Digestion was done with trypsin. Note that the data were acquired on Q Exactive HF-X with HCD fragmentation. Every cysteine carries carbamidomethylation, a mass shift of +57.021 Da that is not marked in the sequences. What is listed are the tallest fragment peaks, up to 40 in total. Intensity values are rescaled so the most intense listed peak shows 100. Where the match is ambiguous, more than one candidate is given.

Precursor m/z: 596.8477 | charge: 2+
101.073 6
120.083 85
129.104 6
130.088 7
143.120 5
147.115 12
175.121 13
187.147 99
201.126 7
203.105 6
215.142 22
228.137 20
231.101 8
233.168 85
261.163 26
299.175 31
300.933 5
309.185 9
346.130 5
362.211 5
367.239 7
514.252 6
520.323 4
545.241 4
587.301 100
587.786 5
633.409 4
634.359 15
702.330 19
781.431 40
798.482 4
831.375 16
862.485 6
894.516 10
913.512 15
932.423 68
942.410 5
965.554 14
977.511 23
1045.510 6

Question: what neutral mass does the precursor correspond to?
1191.681 Da, where the mass equals 2 times (m/z − 1.00728).

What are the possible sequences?
INAIFGTSTIR
Posterior probability: 99%

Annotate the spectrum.
imm F (120.083), y7 (781.431), b3 (299.175), b2 (228.137), y6 (634.359), y9 (965.554), y1 (175.121), y8 (894.516)
Looks chimeric with: FLTEDPWER (2+, m/z 596.79): b2 (261.163), b3 (362.211), y4 (587.301), y5 (702.330), y6 (831.375), y7 (932.423), y8 (1045.510)